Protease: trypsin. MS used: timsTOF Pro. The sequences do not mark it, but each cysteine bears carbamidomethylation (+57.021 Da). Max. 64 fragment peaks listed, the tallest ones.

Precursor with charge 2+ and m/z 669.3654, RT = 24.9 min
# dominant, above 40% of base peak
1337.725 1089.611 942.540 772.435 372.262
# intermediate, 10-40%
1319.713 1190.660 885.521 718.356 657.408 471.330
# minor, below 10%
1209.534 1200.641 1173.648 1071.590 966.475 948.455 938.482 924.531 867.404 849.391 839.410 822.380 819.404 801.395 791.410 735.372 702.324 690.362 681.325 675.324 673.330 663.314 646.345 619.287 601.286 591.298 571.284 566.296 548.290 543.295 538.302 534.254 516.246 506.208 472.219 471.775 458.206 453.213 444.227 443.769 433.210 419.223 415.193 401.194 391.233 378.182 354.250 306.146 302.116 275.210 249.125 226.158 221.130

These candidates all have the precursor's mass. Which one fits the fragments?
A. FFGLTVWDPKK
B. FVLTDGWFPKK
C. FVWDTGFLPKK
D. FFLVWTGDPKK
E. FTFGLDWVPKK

E, that is, FTFGLDWVPKK.

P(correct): 99%
Annotation: 275.210: y2 | 372.262: y3 | 471.330: y4 | 657.408: y5 | 772.435: y6 | 885.521: y7 | 942.540: y8 | 471.775: y8 2+ | 1089.611: y9 | 1190.660: y10 | 249.125: b2 | 453.213: b4 | 566.296: b5 | 681.325: b6 | 867.404: b7 | 966.475: b8 | 354.250: y3-H2O | 924.531: y8-H2O | 1071.590: y9-H2O | 378.182: b3-H2O | 548.290: b5-H2O | 663.314: b6-H2O | 849.391: b7-H2O | 948.455: b8-H2O | 221.130: a2 | 538.302: a5 | 839.410: a7 | 938.482: a8 | 1337.725: parent | 302.116: internal DW | 306.146: internal TFG | 433.210: internal FGLD | 472.219: internal GLDW